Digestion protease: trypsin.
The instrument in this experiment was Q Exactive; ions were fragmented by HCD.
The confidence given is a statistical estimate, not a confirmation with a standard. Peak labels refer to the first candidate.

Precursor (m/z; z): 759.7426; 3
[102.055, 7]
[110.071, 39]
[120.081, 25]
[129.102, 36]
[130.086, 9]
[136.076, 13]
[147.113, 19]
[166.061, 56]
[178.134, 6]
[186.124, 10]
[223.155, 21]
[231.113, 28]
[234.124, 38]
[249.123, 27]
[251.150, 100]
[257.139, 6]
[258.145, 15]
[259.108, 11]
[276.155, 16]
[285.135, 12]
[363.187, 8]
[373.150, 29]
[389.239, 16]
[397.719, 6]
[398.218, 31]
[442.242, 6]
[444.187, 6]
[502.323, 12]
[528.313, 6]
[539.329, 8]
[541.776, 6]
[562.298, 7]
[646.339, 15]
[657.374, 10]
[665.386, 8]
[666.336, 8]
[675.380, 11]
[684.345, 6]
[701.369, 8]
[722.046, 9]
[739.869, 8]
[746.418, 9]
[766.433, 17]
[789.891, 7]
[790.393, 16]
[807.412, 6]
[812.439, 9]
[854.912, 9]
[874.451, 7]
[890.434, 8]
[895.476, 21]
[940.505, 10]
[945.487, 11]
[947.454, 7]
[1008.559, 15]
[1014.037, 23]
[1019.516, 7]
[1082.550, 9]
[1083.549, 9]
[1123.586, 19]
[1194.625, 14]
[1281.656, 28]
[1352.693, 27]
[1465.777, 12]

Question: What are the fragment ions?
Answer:
- y1, 147.113
- y2, 276.155
- y3, 389.239
- y4, 502.323
- y5, 665.386
- y6, 766.433
- y7, 895.476
- y8, 1008.559
- y9, 1123.586
- y9++, 562.298
- y10, 1194.625
- y11, 1281.656
- y12, 1352.693
- y13, 1465.777
- y18++, 940.505
- y19++, 1014.037
- y20+++, 722.046
- b2, 251.150
- b3, 398.218
- b7, 684.345
- b8, 812.439
- y1-H2O, 129.102
- y1-NH3, 130.086
- y2-H2O, 258.145
- b7-H2O, 666.336
- b8-H2O++, 397.719
- a2, 223.155
- internal GK, 186.124
- internal HF-CO, 257.139
- internal HF, 285.135
- imm. E, 102.055
- imm. H, 110.071
- imm. F, 120.081
- imm. Y, 136.076

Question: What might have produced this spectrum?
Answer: IHFGATGKLASADIETYLLEK
Confidence: 0.99
Could also be: n/a